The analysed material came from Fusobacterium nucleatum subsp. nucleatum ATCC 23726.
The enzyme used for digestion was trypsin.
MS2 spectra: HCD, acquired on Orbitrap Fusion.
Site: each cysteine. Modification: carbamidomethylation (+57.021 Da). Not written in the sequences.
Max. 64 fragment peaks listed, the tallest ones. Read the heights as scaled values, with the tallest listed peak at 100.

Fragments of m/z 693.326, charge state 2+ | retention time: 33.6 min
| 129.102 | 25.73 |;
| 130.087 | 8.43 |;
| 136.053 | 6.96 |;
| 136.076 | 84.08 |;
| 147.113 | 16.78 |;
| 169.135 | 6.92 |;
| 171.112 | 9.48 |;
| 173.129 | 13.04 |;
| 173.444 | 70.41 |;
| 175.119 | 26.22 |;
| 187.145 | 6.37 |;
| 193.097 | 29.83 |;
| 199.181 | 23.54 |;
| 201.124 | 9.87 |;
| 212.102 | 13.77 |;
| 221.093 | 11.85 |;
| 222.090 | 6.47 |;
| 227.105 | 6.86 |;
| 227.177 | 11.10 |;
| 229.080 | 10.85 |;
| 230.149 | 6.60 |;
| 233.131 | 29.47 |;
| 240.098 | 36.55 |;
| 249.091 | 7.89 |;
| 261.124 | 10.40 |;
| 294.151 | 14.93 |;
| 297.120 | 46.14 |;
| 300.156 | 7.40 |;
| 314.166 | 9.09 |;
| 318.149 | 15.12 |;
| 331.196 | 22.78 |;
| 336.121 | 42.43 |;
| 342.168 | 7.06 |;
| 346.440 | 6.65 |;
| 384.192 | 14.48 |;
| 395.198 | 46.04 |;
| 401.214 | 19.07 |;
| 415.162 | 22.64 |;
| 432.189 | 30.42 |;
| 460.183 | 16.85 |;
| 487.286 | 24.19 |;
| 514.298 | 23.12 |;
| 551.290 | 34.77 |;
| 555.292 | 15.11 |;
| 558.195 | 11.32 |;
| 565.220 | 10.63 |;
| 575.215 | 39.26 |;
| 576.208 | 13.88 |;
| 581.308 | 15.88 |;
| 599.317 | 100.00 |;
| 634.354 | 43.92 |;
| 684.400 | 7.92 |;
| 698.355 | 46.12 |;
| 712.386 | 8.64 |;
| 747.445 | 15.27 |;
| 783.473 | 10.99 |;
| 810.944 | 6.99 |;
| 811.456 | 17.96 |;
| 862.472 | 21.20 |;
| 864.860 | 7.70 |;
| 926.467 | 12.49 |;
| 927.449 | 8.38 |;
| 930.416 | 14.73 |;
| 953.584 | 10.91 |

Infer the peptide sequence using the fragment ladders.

The precursor ion at m/z 693.326 carries charge 2+, so its neutral mass is 1384.637 Da.

Stepping through the y ions from the C-terminus, beginning from water plus a proton (19.018):
y1 147.113: +128.095 = K
y2 294.151: +147.038 = M(+15.99)
y3 395.198: +101.047 = T
y ion 551.290: +156.092 = a gap (could be R, or G + V, in either order)
y ion 698.355: +147.065 = F
y ion 926.467: +228.112 = a gap (could be D + L/I, or E + V, or M + P, in either order)
Final y -> MH+: 459.18 = an open gap

The b-ion series, read from the N-terminus, with a start of 1.007 (one proton):
b ion 240.098: +239.091 = an open gap
b ion 297.120: +57.022 = G
b ion 460.183: +163.063 = Y
b ion 575.215: +115.032 = D

Given the precursor mass, the b ion at 575.215 and the y ion at 698.355 break bonds that are 113.08 apart: L/I

These singly charged ions give only part of the sequence: (239.091 Da)GYDLF(156.092 Da)TM(+15.99)K. Read L as L or I.

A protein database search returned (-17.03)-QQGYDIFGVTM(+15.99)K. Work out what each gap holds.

(-17.03)-QQ weighs 239.091, for the gap of 239.091.
GV weighs 156.090, for the gap of 156.092.
Calculated mass 1384.633 Da; observed 1384.637 Da.

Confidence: firm, 99%
Labelled peaks: [(129.102, "y1-H2O"), (130.087, "y1-NH3"), (136.076, "Imm-Y"), (147.113, "y1"), (212.102, "a2"), (222.090, "b2-H2O"), (230.149, "y2-CH4SO"), (240.098, "b2"), (294.151, "y2"), (297.120, "b3"), (331.196, "y3-CH4SO"), (336.121, "int(GYD)"), (395.198, "y3"), (432.189, "a4"), (460.183, "b4"), (487.286, "y5-CH4SO"), (551.290, "y5"), (575.215, "b5"), (634.354, "y6-CH4SO"), (698.355, "y6"), (747.445, "y7-CH4SO"), (862.472, "y8-CH4SO"), (926.467, "y8")]
Probably co-isolated: M(+15.99)IGIGIVGLPNVGK, charge 2, m/z 692.41; its peaks: b3 318.149, y5 514.298, y8 783.473, y10 953.584